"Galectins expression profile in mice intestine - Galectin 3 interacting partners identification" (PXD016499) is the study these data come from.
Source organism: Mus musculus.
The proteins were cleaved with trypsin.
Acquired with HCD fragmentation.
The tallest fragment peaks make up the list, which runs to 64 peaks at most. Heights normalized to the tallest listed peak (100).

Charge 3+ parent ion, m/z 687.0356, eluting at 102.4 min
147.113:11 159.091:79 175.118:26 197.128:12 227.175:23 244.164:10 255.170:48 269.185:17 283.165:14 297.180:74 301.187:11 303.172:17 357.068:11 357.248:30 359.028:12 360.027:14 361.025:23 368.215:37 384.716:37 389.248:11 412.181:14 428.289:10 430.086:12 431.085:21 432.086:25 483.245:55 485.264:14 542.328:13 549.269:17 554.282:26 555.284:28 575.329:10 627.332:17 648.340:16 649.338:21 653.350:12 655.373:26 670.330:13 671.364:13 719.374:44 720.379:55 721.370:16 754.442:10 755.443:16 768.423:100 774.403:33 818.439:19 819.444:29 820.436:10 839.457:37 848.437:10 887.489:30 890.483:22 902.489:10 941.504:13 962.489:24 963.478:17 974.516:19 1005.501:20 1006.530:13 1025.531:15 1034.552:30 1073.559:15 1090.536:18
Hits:
* (ac)-KEDLVFIFWAPENAPLK (prob. 0.50)
Peak identities: 147.113 is y1 | 357.248 is y3 | 428.289 is y4 | 542.328 is y5 | 671.364 is y6 | 768.423 is y7 | 384.716 is y7²⁺ | 839.457 is y8 | 1025.531 is y9 | 627.332 is b5 | 774.403 is b6 | 887.489 is b7 | 1034.552 is b8 | 653.350 is y6-H2O | 412.181 is internal APEN | 159.091 is Imm-W